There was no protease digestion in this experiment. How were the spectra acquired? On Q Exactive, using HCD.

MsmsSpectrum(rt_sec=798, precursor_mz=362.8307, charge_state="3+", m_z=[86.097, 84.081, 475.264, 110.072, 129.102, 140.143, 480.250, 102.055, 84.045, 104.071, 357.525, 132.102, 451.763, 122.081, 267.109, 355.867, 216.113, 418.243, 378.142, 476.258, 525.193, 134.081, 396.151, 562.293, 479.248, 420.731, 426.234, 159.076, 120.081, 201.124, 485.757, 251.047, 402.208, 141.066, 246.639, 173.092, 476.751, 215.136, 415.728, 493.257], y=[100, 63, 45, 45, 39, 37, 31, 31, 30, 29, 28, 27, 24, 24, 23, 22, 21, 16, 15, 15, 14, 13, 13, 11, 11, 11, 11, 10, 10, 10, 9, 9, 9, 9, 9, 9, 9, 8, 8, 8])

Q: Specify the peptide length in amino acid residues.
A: 10 residues long.

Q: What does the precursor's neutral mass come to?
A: First m/z − 1.00728, then × 3: 1085.470 Da.

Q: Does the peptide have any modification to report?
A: No reportable modification.

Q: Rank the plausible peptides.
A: HEEESGGRSV (99%)

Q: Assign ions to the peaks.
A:
84.045 Imm-E-H2O
102.055 Imm-E
110.072 Imm-H
267.109 b2
378.142 b3-H2O
396.151 b3
418.243 y4
475.264 y5
525.193 b4
562.293 y6